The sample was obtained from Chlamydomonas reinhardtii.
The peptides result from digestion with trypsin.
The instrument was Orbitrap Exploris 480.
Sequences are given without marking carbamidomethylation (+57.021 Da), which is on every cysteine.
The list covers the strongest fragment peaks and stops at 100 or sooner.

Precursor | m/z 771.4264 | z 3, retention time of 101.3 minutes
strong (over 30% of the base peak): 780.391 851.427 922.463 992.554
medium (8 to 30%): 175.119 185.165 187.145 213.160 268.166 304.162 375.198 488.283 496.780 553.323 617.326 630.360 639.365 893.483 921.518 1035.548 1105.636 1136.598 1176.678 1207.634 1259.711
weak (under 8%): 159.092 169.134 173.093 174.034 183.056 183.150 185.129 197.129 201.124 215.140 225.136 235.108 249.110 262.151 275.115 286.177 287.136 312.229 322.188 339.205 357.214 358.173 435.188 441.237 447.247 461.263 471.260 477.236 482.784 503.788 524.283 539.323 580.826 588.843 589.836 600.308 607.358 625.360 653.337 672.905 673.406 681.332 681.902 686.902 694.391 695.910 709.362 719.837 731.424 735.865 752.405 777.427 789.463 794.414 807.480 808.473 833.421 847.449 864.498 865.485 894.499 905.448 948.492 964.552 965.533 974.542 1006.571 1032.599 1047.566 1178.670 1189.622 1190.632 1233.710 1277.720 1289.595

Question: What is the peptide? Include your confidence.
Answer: VLVTGHSLGGALATLAAYELAER
How sure: secure

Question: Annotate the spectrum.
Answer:
175.119: y1
304.162: y2
375.198: y3
488.283: y4
617.326: y5
780.391: y6
851.427: y7
922.463: y8
1035.548: y9
1136.598: y10
1207.634: y11
213.160: b2
312.229: b3
607.358: b6
694.391: b7
807.480: b8
864.498: b9
921.518: b10
461.263: b10²⁺
992.554: b11
496.780: b11²⁺
1105.636: b12
553.323: b12²⁺
1176.678: b13
588.843: b13²⁺
1277.720: b14
639.365: b14²⁺
695.910: b15²⁺
731.424: b16²⁺
287.136: y2-NH3
358.173: y3-NH3
471.260: y4-NH3
833.421: y7-H2O
905.448: y8-NH3
1189.622: y11-H2O
789.463: b8-H2O
974.542: b11-H2O
1259.711: b14-H2O
630.360: b14-H2O²⁺
686.902: b15-H2O²⁺
185.165: a2
173.093: int. AT
185.129: int. AL
187.145: int. TL-CO
197.129: int. TL-H2O
201.124: int. VT
215.140: int. TL
235.108: int. AY
268.166: int. LAT-H2O
286.177: int. LAT
357.214: int. ALAT
435.188: int. AAYE
477.236: int. AYEL
1190.632: y11-H2O isotope

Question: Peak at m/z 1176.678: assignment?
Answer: m/z 1176.678 is labelled b13, which refers to the first 13 residues (VLVTGHSLGGALA), charge 1+.

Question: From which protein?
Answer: Fungal lipase-type domain-containing protein (CHLRE_01g002400v5, A0A2K3E4U8), residues 38 to 60.